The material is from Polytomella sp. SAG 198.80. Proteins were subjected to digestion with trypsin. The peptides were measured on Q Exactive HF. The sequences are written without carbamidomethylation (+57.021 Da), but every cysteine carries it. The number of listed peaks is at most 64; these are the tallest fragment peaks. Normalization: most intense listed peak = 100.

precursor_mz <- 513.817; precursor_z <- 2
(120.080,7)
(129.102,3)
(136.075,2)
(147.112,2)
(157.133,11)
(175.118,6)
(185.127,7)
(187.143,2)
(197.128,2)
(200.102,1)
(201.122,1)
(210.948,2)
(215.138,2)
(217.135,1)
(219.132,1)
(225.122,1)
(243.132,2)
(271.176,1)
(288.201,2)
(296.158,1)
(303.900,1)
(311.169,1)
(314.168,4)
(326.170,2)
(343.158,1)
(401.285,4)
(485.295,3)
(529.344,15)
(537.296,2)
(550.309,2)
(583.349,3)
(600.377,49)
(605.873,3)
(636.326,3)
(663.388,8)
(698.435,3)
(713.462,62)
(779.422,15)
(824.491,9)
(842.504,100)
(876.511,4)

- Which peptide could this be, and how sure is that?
  * ALELAQLLR (prob. 99%)

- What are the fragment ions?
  [(157.13, "a2"), (175.12, "y1"), (185.13, "b2"), (200.10, "internal AQ"), (215.14, "internal LE-CO"), (225.12, "internal LE-H2O"), (243.13, "internal LE"), (271.18, "y2-NH3"), (288.20, "y2"), (296.16, "b3-H2O"), (314.17, "b3"), (401.29, "y3"), (529.34, "y4"), (583.35, "y5-NH3"), (600.38, "y5"), (713.46, "y6"), (824.49, "y7-H2O"), (842.50, "y7")]

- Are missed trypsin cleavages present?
  There are none.